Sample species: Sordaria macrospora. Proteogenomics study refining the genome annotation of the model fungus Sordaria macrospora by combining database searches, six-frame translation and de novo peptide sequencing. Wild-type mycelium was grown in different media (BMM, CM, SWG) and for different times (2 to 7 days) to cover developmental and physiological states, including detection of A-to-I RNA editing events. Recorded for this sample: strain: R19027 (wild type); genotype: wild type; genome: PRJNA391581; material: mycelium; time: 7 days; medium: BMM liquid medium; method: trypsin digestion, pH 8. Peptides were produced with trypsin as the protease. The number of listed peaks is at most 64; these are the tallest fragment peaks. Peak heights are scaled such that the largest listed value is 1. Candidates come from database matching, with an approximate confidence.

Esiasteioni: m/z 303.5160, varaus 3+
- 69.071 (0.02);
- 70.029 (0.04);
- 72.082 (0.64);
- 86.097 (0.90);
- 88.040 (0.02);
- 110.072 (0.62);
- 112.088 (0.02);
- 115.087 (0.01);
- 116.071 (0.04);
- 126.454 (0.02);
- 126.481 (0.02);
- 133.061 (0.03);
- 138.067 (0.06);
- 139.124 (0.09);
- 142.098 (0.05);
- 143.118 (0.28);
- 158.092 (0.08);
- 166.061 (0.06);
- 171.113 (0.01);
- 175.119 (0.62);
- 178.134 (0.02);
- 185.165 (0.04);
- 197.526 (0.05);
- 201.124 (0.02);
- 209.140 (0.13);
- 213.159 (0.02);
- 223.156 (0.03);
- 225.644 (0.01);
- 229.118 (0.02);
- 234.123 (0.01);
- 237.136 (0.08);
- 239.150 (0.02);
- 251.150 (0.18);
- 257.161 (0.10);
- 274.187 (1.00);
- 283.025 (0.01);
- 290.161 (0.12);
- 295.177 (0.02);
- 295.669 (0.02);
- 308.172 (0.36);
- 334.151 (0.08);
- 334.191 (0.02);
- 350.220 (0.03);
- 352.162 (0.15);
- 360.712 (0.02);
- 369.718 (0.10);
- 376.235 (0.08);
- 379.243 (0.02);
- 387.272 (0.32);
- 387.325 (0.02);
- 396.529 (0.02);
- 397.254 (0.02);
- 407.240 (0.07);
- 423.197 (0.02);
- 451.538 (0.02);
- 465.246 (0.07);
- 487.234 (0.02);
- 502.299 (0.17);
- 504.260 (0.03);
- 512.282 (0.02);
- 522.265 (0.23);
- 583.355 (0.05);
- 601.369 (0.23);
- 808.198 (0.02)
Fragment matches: 72.082 is Imm-V; 86.097 is Imm-L/I; 88.040 is Imm-D; 110.072 is Imm-H; 112.088 is Imm-R-NH3; 143.118 is a2; 158.092 is y1-NH3; 171.113 is b2; 175.119 is y1; 185.165 is internal-LV-CO; 201.124 is internal-DL-CO; 209.140 is internal-HV-CO; 213.159 is internal-LV; 223.156 is internal-LH-CO; 229.118 is internal-DL; 237.136 is internal-HV; 251.150 is internal-LH; 257.161 is y2-NH3; 274.187 is y2; 290.161 is b3-H2O; 308.172 is b3; 350.220 is internal-LHV; 352.162 is internal-HVD; 360.712 is y6-H2O++; 369.718 is y6++; 379.243 is a4; 387.272 is y3; 407.240 is b4; 465.246 is internal-LHVD; 502.299 is y4; 504.260 is b5-H2O; 522.265 is b5; 583.355 is y5-H2O; 601.369 is y5
Match: GLHVDLVR - 99%
PTMs: none; Calculated mass: 907.5240 Da; Intensity explained: 88%; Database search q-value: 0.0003; Protein: 5-methyltetrahydropteroyltriglutamate--homocysteine S-methyltransferase (SMACR_05345, A0A8S8ZWH3); Protein positions: 266-273; Peptide ends: one end was not made by the enzyme; Order taken from the database: G1-L2